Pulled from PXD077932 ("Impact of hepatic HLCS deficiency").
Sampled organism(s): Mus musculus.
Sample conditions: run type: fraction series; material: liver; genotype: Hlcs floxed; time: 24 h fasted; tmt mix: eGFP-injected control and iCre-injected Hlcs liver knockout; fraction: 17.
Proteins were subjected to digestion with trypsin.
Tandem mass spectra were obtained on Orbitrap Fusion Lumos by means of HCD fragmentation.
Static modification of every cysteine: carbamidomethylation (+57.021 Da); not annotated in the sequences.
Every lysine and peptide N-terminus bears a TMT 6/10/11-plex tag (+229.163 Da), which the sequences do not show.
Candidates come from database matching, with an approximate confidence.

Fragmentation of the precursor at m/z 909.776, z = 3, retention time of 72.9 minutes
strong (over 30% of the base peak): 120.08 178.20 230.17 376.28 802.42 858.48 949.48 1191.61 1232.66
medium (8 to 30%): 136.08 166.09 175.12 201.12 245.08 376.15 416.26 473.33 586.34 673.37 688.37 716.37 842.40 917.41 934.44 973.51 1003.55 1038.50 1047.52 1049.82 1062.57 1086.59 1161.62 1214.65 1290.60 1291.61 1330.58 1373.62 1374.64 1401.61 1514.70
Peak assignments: 949.48 b_6, 802.42 b_5, 120.08 immonium F, 1191.61 b_8, 230.17 tag ion, 175.12 y_1, 716.37 y_6, 1047.52 y_8, 1062.57 b_7, 917.41 y_7-17, 934.44 y_7, 376.15 EVM(ox) internal, 1291.61 y_10 13C, 1290.60 y_10, 586.34 b_3, 673.37 b_4, 416.26 y_3
Assignment: EVQSEFIEVM(ox)NEIW(diox)ANDQIR
Certainty: highly likely
Other possibilities: n/a
Molecular formula: C115[13C]4H184N29[15N]O41S
Calculated mass: 2726.3061 Da
Bonds covered: 12 of 19
Source protein: Trifunctional enzyme subunit alpha, mitochondrial (Hadha, Q8BMS1)
Neutral mass: 2726.306 Da
Order not fixed by the main ion series: E1-Q3, V9-M10, N11-E12, A15-D17, Q18-I19